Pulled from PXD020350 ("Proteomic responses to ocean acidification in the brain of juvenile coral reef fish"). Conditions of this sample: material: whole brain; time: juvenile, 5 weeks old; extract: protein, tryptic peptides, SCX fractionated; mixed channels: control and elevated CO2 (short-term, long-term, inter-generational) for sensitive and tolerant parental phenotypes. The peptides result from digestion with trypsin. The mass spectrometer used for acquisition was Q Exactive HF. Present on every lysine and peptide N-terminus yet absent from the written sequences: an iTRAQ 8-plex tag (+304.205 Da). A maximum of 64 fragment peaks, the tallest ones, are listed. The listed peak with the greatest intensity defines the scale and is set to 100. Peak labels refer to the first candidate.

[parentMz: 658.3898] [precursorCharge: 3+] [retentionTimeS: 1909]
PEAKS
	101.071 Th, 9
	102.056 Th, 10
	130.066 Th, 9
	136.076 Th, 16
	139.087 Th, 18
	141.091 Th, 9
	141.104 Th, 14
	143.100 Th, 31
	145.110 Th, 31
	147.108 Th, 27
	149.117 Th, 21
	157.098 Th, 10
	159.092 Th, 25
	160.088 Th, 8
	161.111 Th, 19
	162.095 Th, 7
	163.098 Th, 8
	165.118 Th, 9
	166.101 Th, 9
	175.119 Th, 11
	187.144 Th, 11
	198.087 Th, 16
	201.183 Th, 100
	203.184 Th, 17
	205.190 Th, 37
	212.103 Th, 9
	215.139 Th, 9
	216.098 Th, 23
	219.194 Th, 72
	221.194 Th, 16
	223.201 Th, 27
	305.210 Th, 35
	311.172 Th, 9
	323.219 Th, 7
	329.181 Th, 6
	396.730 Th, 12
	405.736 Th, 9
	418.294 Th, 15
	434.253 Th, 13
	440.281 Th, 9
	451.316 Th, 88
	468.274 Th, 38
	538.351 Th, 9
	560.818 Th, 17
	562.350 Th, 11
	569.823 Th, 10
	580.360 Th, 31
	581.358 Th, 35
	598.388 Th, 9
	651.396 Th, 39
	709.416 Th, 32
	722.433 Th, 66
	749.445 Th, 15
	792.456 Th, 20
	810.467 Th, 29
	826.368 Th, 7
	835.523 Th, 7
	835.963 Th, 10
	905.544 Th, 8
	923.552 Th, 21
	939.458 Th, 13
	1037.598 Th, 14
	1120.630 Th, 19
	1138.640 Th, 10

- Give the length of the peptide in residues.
  The peptide is 12 residues long.

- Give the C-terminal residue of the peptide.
  K = lysine.

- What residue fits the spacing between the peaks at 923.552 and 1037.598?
  The residue matching the gap of 114.046 is asparagine (N), residue mass 114.043.

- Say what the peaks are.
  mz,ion
451.32,y1+
722.43,y4+
651.40,y3+
468.27,b1+
305.21,intact tag
581.36,b2+
709.42,b3+
580.36,y2+
810.47,b4+
923.55,b5+
792.46,b4-H2O+
1120.63,b7-H2O+
136.08,imm(Y)
1037.60,b6+
562.35,y2-H2O+
1138.64,b7+
102.06,imm(E)
440.28,a1+
101.07,imm(Q)
311.17,int(TLN-H2O)
905.54,b5-H2O+
835.52,y5+
329.18,int(TLN)

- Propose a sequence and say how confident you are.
  YLQTLNTIAAEK [99%]